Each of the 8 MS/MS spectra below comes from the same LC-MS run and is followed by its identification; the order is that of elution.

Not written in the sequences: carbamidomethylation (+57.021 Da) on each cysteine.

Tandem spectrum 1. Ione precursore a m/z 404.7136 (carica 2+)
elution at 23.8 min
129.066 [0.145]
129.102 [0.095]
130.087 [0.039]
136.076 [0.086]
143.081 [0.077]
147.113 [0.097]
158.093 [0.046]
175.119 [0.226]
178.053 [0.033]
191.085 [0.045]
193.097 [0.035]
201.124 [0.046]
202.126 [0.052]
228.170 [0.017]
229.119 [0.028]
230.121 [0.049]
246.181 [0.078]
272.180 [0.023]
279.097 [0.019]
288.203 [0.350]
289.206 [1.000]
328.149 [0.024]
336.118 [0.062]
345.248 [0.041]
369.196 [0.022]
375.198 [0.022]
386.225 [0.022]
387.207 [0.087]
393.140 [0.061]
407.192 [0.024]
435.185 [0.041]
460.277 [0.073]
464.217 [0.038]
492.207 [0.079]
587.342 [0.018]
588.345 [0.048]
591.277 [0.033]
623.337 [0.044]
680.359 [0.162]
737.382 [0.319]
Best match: AGGYDVVK
Probability correct: 0.99
Mass error: -0.0 ppm; Measured neutral mass: 807.413 Da
Explained peaks:
y(7) 737.382
y(6) 680.359
b(2) 129.066
y(1) 147.113
y(1)-H2O 129.102
immonium Y 136.076
y(2) 246.181
y(4) 460.277
internal-GYD 336.118
internal-GGYD 393.140
a(3) 158.093
y(5) 623.337
y(3) 345.248
internal-GYDV 435.185
y(1)-NH3 130.087
y(7) 2+ 369.196
y(2)-H2O 228.170

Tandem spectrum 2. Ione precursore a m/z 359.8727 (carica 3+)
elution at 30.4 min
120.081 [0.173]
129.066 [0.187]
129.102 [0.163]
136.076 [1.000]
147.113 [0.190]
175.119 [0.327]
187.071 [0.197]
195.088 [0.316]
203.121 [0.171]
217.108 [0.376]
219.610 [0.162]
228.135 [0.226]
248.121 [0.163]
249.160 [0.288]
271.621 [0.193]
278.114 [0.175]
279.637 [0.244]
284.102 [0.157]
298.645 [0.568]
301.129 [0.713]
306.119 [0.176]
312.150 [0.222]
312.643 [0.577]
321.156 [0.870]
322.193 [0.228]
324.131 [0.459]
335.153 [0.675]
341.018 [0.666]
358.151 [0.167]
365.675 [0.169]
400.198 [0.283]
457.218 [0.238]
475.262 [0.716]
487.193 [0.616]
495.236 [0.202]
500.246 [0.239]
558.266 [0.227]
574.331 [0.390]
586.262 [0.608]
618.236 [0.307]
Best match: LYGGLVDGRK
Probability correct: 0.90
Mass error: -1.5 ppm; Measured neutral mass: 1076.596 Da
Explained peaks:
immonium Y 136.076
y(4) 475.262
y(5) 574.331
a(2) 249.160
y(1) 147.113
y(1)-H2O 129.102

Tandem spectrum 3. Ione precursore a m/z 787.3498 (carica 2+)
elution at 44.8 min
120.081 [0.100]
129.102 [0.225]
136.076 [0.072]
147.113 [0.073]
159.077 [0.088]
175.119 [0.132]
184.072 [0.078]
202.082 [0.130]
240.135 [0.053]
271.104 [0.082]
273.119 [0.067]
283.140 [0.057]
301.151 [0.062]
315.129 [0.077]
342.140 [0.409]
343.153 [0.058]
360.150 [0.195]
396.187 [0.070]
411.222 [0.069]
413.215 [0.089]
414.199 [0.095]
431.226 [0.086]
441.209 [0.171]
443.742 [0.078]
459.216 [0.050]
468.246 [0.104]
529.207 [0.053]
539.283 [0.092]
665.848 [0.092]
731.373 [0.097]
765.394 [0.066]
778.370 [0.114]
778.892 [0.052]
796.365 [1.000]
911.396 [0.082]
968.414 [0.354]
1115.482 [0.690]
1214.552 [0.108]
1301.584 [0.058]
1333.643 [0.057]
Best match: ASNSVFGDPCAGTYK
Probability correct: 0.99
Mass error: -1.8 ppm; Measured neutral mass: 1572.685 Da
Explained peaks:
y(7) 796.365
y(10) 1115.482
b(4)-H2O 342.140
y(9) 968.414
y(1)-H2O 129.102
b(4) 360.150
b(5)-H2O 441.209
internal-SN 202.082
y(11) 1214.552
y(4) 468.246
immonium F 120.081
y(5) 539.283
b(2) 159.077
a(5) 431.226
y(8) 911.396
internal-SN-H2O 184.072
y(1) 147.113
immonium Y 136.076
y(3) 411.222
b(3) 273.119
internal-NSV 301.151
y(12) 1301.584
internal-NSV-H2O 283.140
b(5) 459.216

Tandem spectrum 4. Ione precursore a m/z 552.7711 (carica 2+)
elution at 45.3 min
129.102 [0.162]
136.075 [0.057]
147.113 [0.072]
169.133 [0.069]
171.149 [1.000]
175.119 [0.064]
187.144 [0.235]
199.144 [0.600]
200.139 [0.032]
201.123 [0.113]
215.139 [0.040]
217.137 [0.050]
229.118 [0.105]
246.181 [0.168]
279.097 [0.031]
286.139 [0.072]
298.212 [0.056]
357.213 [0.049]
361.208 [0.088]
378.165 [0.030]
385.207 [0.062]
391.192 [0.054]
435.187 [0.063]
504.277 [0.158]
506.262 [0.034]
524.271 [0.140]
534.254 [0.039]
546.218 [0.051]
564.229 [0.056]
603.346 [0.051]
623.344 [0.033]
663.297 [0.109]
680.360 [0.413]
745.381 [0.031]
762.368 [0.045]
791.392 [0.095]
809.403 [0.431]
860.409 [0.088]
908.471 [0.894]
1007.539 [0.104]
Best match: LMDINDEVR
Probability correct: 0.90
Mass error: -0.4 ppm; Measured neutral mass: 1103.528 Da
Explained peaks:
y(7) 860.409
y(1) 175.119
a(2) 217.137
y(6) 745.381

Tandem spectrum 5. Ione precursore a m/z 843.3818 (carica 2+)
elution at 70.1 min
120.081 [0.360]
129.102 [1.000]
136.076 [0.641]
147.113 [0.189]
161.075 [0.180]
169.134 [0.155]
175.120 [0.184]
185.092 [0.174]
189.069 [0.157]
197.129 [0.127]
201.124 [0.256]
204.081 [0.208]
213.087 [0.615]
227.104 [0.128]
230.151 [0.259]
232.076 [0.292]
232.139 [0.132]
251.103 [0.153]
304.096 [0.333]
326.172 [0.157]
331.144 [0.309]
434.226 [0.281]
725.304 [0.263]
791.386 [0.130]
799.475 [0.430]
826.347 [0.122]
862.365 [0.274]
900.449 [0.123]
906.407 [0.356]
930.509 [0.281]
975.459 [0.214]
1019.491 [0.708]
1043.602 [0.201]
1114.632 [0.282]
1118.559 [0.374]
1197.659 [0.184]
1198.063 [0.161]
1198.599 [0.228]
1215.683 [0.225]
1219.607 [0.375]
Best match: GMDYTVIDDEISAEK
Probability correct: 0.99
Mass error: -0.7 ppm; Measured neutral mass: 1684.749 Da
Explained peaks:
y(1)-H2O 129.102
y(9) 1019.491
immonium Y 136.076
y(11) 1219.607
y(10) 1118.559
y(8) 906.407
b(3) 304.096
y(4) 434.226
y(1) 147.113
a(2) 161.075
b(2) 189.069
y(7) 791.386

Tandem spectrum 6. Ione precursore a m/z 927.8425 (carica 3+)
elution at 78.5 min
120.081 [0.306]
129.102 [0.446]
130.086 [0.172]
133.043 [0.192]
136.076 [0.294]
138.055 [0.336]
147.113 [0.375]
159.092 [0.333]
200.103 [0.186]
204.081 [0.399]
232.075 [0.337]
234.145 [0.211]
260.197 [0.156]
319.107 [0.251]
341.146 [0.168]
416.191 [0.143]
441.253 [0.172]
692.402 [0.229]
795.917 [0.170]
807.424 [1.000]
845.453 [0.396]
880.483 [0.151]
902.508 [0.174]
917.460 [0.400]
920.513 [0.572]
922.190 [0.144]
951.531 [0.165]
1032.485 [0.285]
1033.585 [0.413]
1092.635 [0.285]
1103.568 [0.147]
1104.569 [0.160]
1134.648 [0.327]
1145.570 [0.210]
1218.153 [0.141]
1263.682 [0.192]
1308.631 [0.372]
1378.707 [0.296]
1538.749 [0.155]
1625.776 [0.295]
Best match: GALLVDRVEQKEDHVLVYIQELSK
Probability correct: 0.90
Mass error: -0.6 ppm; Measured neutral mass: 2780.506 Da
Explained peaks:
y(1)-H2O 129.102
b(15) 2+ 845.453
y(1) 147.113
immonium Y 136.076
y(9) 1092.635
y(2) 234.145
y(1)-NH3 130.086
b(14) 2+ 795.917
b(17) 2+ 951.531
y(7) 880.483
b(21) 2+ 1218.153
Another precursor seems to contribute: AQSFIYIDPTNIEESK (2+), giving b(2) 200.103, y(8) 917.460, y(9) 1032.485, y(10) 1145.570, y(11) 1308.631

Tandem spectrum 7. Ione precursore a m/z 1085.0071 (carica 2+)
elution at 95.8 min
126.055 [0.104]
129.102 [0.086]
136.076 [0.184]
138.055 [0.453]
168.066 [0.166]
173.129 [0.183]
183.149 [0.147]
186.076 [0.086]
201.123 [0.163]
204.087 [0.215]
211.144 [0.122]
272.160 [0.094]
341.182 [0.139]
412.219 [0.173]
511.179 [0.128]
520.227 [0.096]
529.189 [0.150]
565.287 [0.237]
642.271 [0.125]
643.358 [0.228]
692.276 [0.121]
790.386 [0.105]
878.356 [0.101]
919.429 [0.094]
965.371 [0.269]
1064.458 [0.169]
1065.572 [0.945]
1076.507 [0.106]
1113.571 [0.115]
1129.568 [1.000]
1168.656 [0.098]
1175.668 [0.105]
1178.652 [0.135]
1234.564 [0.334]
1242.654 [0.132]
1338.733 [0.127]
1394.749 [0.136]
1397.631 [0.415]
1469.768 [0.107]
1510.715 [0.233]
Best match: QNSTDIIYGLVSWGDQCGR
Probability correct: 0.90
Mass error: +1.8 ppm; Measured neutral mass: 2168.000 Da
Explained peaks:
y(12) 1397.631
y(11) 1234.564
y(13) 1510.715
immonium Y 136.076
y(9) 1064.458
b(5)-NH3 529.189
b(6)-NH3 642.271
y(6) 692.276
p-NH3 2+ 1076.507
y(7) 878.356
y(4) 520.227
Another precursor seems to contribute: SIASAPALIKSEPEPIYM(ox)LIPLEMPSANVR (3+), giving b(2) 201.123, b(3) 272.160, y(10) 1113.571, b(12) 1168.656, b(14) 1394.749

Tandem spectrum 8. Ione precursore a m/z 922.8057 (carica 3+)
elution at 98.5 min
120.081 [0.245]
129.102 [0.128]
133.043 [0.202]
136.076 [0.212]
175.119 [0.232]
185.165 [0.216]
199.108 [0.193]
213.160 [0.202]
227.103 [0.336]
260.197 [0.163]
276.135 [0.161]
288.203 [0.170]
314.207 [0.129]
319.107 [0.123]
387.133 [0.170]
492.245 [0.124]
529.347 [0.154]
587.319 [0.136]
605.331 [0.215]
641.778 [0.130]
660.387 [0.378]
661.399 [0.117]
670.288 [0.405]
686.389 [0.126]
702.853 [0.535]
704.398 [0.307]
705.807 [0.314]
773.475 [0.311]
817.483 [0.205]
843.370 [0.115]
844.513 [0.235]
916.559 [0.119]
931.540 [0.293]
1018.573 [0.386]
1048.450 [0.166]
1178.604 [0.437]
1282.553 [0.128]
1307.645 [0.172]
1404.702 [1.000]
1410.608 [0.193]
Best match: VLTYQVLVQCGTPECSSAIMQILR
Probability correct: 0.99
Mass error: +1.4 ppm; Measured neutral mass: 2765.395 Da
Explained peaks:
y(12) 1404.702
y(12) 2+ 702.853
y(10) 1178.604
y(9) 1018.573
y(5) 660.387
internal-PE 227.103
y(6) 773.475
b(6) 704.398
y(8) 931.540
y(7) 844.513
y(1) 175.119
a(2) 185.165
b(5) 605.331
immonium Y 136.076
b(7) 817.483
immonium C(cam) 133.043
b(2) 213.160
internal-TP 199.108
y(11) 1307.645
y(2) 288.203
internal-PEC 387.133
y(4) 529.347
b(5)-H2O 587.319
b(3) 314.207
b(6)-H2O 686.389
internal-TYQV 492.245
internal-CGT 319.107
b(8) 916.559

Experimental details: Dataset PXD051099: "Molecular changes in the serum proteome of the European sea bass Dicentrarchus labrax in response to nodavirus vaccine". Organism: Dicentrarchus labrax. Conditions of this sample: material: blood serum. The peptides result from digestion with trypsin. The mass spectrometer was Orbitrap Exploris 480.